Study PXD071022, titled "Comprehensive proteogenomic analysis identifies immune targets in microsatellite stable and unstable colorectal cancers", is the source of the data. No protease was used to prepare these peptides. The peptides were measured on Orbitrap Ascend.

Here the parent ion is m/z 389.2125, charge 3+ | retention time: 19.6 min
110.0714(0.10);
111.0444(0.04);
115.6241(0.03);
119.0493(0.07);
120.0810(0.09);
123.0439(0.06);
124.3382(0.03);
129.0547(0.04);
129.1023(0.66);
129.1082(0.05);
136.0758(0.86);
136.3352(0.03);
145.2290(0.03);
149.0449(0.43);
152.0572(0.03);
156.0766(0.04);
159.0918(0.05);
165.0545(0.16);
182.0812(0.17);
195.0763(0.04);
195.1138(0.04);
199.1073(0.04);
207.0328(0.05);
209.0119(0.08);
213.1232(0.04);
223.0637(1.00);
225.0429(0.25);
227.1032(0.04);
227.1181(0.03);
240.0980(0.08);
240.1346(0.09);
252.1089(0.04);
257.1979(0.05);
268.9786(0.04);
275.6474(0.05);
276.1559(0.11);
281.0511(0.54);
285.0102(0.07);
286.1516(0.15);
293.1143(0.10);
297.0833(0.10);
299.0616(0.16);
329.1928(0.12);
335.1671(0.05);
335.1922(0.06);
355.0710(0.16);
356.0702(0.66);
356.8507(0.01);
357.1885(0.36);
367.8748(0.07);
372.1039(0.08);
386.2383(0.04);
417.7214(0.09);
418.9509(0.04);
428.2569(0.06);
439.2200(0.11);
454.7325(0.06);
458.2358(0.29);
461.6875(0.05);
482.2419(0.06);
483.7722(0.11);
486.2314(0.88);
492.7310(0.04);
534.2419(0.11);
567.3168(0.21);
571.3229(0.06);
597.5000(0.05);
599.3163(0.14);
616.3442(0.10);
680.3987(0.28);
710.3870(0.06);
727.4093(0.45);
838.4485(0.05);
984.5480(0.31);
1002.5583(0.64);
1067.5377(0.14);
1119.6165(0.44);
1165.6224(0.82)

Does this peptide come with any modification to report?
No reportable modification.

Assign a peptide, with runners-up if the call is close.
{"REAELKKEY": "firm, 99%"}

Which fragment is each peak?
136.0758 is Y immonium, 182.0812 is y1, 275.6474 is y4-NH3++, 286.1516 is b2, 293.1143 is y2-H2O, 329.1928 is a3, 357.1885 is b3, 386.2383 is KKE internal, 428.2569 is b7++, 439.2200 is y3, 458.2358 is a4, 483.7722 is b8-H2O++, 486.2314 is b4, 567.3168 is y4, 571.3229 is a5, 599.3163 is b5, 680.3987 is y5, 710.3870 is b6-NH3, 727.4093 is b6, 984.5480 is b8, 1165.6224 is parent

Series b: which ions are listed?
b2, b3, b4, b5, b6, b7 and b8.